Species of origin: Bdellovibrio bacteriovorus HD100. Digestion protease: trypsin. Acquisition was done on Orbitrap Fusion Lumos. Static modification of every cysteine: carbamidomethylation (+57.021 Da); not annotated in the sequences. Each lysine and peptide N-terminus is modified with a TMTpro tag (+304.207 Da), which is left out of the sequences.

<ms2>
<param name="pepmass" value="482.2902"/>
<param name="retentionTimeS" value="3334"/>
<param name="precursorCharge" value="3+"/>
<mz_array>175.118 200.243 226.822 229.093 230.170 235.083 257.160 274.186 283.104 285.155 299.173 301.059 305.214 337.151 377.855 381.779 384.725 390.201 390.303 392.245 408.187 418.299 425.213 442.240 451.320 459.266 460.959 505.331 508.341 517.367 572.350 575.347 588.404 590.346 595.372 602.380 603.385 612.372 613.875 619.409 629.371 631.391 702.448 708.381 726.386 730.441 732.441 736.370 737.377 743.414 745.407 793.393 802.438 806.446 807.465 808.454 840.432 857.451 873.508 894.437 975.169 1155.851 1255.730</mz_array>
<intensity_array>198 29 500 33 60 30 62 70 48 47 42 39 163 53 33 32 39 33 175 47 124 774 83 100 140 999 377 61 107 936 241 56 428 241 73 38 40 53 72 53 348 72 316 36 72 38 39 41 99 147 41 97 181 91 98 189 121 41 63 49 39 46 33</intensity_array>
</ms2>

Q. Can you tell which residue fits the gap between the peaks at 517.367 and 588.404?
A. Measured gap 71.037 versus residue mass 71.037: a match to alanine (A).

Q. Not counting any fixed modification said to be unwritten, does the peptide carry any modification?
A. No, none.

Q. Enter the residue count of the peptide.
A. 11 residues in total.

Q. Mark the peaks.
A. 175.118 = y1, 274.186 = y2, 459.266 = y4, 572.350 = y5, 629.371 = y6, 743.414 = y7, 857.451 = y8, 418.299 = b1, 517.367 = b2, 588.404 = b3, 702.448 = b4, 873.508 = b6, 257.160 = y2-NH3, 442.240 = y4-NH3, 726.386 = y7-NH3, 840.432 = y8-NH3, 390.303 = a1, 229.093 = int(NN), 285.155 = int(VAN), 299.173 = int(LGQ), 305.214 = cleaved tag

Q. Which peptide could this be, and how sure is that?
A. LVANNGLGQVR
Probability correct: 0.99
Not ruled out: -

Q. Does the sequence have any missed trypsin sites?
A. None.

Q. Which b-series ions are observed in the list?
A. b1, b2, b3, b4 and b6.